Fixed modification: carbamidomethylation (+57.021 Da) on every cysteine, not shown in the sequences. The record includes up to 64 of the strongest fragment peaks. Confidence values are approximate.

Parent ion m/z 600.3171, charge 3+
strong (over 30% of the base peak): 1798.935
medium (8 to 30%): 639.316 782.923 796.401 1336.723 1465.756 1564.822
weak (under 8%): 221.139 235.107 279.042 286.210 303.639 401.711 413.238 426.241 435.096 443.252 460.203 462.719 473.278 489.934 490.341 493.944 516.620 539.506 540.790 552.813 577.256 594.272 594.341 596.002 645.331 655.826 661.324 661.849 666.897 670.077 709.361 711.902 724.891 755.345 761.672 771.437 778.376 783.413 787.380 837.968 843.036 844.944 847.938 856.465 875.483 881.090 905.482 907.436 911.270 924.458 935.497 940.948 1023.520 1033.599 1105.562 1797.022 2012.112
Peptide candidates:
- SFVEK(+86.04)VVQEQGTHPK	0.85
Modifications: hydroxyisobutyrylation on K5; Cleavages seen: 8 of 14; Organism: Mus musculus; Observed mass: 1797.929 Da
Fragment ions: 1798.94: p | 782.92: y13²⁺ | 1465.76: y12 | 1564.82: y13 | 796.40: y7 | 1336.72: y11 | 235.11: b2 | 443.25: int(VEK(+86.04)) | 1105.56: y10-NH3 | 778.38: b13²⁺ | 924.46: y8 | 847.94: y14-NH3²⁺ | 856.47: y14²⁺ | 875.48: b7 | 907.44: y8-NH3 | 1023.52: y9

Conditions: The specimen is from Mus musculus. Experimental condition: material: kidney. The peptides come from proteins digested with trypsin. Source instrument: timsTOF Pro. Charge deconvolution was applied to those fragments whose charge was readable.